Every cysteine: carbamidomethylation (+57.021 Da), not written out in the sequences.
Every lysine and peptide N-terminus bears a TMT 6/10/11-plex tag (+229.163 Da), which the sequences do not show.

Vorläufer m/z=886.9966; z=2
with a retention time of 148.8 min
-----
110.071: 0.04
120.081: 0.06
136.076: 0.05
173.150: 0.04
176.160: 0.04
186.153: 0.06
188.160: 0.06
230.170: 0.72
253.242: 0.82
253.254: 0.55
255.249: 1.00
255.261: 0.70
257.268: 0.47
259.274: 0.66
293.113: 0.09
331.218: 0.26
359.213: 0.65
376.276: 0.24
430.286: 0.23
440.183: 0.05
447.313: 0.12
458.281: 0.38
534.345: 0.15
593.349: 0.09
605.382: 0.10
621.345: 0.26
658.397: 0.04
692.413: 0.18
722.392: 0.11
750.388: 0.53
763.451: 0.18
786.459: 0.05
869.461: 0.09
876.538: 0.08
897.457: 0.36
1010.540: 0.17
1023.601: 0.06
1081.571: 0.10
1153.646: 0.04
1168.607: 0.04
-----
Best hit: EVYEFLASASAK (prob. 0.99)
PTMs: only the fixed ones | Chemical formula: C76[13C]8H131N15[15N]2O24 | Calculated mass: 1771.9762 Da | Share of listed intensity explained: 54% | Cleavages seen: 11 of 11 | Species: Mytilus galloprovincialis | Residues whose order the peaks leave open: none
Peak annotations:
376.276  y1 +K
447.313  y2 +A
534.345  y3 +S
605.382  y4 +A
692.413  y5 +S
763.451  y6 +A
876.538  y7 +L
1023.601  y8 +F
359.213  b1 +E
458.281  b2 +V
621.345  b3 +Y
750.388  b4 +E
897.457  b5 +F
1010.540  b6 +L
1081.571  b7 +A
1168.607  b8 +S
331.218  a1
430.286  a2
593.349  a3
722.392  a4
869.461  a5
293.113  internal YE
440.183  internal YEF
120.081  immonium F
136.076  immonium Y
230.170  whole tag

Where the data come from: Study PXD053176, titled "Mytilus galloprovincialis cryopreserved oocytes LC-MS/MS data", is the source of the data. The sample was sourced from Mytilus galloprovincialis. The digest was prepared with trypsin. What were the spectra measured on? LTQ Orbitrap Elite.